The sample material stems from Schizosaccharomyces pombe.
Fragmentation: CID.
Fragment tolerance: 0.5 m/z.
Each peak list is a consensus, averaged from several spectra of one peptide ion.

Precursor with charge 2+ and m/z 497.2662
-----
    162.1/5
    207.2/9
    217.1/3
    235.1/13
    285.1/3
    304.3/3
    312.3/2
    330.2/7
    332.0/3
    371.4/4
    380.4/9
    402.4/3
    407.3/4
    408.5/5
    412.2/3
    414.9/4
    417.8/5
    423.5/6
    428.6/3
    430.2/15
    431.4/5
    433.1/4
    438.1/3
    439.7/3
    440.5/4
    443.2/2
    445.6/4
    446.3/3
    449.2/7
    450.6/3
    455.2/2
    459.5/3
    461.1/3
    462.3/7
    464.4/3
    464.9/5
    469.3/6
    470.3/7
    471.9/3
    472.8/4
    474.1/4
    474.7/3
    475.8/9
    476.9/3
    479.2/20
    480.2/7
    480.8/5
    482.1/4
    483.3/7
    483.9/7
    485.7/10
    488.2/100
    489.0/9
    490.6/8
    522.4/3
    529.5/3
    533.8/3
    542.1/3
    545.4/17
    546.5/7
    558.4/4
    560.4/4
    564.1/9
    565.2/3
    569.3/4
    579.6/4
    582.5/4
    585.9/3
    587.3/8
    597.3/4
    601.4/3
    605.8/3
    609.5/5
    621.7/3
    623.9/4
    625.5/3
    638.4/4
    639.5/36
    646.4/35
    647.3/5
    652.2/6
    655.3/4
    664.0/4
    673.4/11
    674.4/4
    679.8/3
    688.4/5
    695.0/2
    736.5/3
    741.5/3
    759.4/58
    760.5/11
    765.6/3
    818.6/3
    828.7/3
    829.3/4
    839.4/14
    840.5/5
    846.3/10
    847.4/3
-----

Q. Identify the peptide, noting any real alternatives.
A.
1) FSLTDPVSK (99%)

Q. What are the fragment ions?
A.
ion	m/z
a2	207.2
b2	235.1
b3-H2O	330.2
y7^2	380.4
y4	430.2
y4 isotope	431.4
b4	449.2
precursor-H2O^2	488.2
y5	545.4
y5 isotope	546.5
b5	564.1
b5 isotope	565.2
y6	646.4
y6 isotope	647.3
y7	759.4
y8	846.3

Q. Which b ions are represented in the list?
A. b2, b4 and b5.

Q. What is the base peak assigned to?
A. That peak, m/z 488.2, is precursor-H2O^2: the whole peptide after loss of water.

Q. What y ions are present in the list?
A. y4, y5, y6, y7 and y8.

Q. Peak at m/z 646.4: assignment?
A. m/z 646.4 corresponds to y6, i.e. the last 6 residues (TDPVSK), charge 1+.